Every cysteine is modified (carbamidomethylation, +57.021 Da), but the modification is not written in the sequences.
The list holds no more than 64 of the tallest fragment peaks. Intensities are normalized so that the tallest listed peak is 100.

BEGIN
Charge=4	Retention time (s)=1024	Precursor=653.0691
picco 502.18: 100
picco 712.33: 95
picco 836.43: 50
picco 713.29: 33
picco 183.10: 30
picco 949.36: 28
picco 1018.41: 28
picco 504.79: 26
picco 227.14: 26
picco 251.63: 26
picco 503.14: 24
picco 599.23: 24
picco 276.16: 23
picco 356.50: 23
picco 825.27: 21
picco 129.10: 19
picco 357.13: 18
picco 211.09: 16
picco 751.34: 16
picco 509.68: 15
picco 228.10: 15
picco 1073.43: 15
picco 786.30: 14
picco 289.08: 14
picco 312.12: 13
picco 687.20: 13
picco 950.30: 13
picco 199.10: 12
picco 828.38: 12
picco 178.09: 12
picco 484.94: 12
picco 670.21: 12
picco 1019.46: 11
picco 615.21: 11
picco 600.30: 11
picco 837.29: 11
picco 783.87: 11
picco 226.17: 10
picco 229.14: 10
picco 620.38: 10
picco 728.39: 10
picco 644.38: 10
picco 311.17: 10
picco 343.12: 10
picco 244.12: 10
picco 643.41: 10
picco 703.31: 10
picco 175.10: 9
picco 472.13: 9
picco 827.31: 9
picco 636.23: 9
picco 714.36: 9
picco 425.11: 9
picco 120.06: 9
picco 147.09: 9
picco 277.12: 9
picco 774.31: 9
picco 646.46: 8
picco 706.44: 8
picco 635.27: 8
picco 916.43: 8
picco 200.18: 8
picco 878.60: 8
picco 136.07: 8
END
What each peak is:
- 175.10: y1
- 276.16: y2
- 502.18: y4
- 251.63: y4 2+
- 615.21: y5
- 712.33: y6
- 244.12: b2
- 343.12: b3
- 472.13: b4
- 687.20: b6
- 786.30: b7
- 1073.43: b10
- 836.43: b15 2+
- 949.36: b17 2+
- 670.21: b6-NH3
- 827.31: b15-H2O 2+
- 503.14: y4 isotope
- 713.29: y6 isotope
Putative peptide: DKVESQVESAPKEDEPEPLPETR (confident, 99%)
Molecular formula: C110H177N29O44; Calculated mass: 2608.2504 Da; Matched intensity: 45%; Organism: Drosophila melanogaster; Measured neutral mass: 2608.247 Da

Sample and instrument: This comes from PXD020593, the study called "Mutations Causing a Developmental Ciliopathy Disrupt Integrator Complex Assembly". The study covers Drosophila melanogaster and Homo sapiens. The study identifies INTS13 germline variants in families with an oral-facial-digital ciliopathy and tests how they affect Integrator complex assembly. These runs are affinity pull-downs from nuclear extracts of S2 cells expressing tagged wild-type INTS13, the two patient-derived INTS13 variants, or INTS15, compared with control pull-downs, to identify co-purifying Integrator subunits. Sample details: strain: S2. Enzyme used for proteolysis: trypsin. MS instrument: Orbitrap Fusion. MS2 resolution: low (0.5 m/z tolerance).